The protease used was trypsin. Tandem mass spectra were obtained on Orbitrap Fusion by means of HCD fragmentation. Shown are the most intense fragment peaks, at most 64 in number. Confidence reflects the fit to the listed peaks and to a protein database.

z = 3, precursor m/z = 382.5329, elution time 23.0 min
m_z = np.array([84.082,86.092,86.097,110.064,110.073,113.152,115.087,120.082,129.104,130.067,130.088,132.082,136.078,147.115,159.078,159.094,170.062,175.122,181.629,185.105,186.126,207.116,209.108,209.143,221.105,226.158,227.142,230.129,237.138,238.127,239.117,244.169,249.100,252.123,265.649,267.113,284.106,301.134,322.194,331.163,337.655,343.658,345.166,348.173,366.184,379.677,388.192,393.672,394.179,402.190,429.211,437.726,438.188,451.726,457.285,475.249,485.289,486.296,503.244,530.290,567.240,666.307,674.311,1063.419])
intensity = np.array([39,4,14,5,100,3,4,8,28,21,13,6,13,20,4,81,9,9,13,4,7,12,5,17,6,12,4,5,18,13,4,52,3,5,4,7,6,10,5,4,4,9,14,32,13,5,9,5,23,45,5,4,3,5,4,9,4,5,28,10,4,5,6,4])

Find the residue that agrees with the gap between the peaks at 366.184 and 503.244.
The separation is 137.060, consistent with histidine (H) at residue mass 137.059.

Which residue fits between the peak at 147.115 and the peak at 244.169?
Spacing 97.054 -> proline (P), residue mass 97.053.

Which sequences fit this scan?
#1 HVEHWNVPK, probability 0.99

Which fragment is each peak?
147.115 y1+; 244.169 y2+; 457.285 y4+; 237.138 b2+; 366.184 b3+; 503.244 b4+; 252.123 b4++; 345.166 b5++; 402.190 b6++; 451.726 b7++; 129.104 y1-H2O+; 130.088 y1-NH3+; 226.158 y2-H2O+; 227.142 y2-NH3+; 348.173 b3-H2O+; 393.672 b6-NH3++; 209.143 a2+; 475.249 a4+; 239.117 internal EH-CO; 249.100 internal EH-H2O; 267.113 internal EH; 301.134 internal WN; 567.240 internal EHWN; 84.082 imm. K-NH3; 110.073 imm. H; 159.094 imm. W

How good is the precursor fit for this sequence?
The calculated m/z is 382.5332, so the error is -0.8 ppm.

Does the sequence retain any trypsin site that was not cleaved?
Missed sites: 0.